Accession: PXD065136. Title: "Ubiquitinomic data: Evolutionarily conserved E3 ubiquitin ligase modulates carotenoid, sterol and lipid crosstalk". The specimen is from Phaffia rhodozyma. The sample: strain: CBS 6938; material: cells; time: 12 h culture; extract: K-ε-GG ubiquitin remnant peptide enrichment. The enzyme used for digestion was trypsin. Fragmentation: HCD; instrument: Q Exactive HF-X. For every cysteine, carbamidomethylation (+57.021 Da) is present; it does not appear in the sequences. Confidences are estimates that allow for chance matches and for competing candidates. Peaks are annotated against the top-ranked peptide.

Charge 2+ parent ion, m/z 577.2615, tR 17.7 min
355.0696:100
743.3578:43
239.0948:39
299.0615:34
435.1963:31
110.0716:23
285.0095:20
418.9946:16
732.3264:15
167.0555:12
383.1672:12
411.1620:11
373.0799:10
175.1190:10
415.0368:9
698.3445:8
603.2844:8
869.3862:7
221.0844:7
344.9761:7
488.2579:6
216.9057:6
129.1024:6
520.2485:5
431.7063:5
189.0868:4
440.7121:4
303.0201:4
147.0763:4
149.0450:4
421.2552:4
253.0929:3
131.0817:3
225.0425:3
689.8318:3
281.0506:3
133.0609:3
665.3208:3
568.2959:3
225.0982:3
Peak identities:
- 175.1190: y1 +R
- 743.3578: y6
- 440.7121: y7(2+) +H
- 411.1620: b4
- 131.0817: a2
- 383.1672: a4
- 110.0716: imm(H)
Possible identities:
* SADHPNGNWR | 60%
Precursor neutral mass: 1152.508 Da